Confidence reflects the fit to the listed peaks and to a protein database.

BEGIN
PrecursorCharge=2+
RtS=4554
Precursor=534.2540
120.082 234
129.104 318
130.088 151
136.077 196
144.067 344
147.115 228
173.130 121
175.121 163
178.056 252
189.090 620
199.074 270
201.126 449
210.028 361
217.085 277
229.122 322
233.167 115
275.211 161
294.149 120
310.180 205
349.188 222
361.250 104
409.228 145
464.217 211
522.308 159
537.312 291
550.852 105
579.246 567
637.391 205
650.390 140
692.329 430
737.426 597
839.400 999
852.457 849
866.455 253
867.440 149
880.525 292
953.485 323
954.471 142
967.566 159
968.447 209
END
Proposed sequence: VEFEVSSDR [99%]
Modified residues: none
Error: +0.3 ppm
Explained intensity: 26%
Protein match: Cold shock domain-containing protein E1 (CSDE1, O75534)
Location: 69-77
Organism: Homo sapiens
Peptide ends: one end was not made by the enzyme
Order taken from the database: E4-V5, S6-D8
Marked peaks: 175.121 = y1, 464.217 = y4, 692.329 = y6, 839.400 = y7, 968.447 = y8, 229.122 = b2, 201.126 = a2, 120.082 = immonium F

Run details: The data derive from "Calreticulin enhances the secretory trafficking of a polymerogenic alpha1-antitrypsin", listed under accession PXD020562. The biological source of the sample is Homo sapiens. Sample conditions: strain: Huh7.5; material: hepatoma cells; treatment: transfected with eYFP-ATZ; extract: GFP-Trap pull-down of eYFP-ATZ. Digestion of the proteins employed trypsin. Ion dissociation was performed by HCD.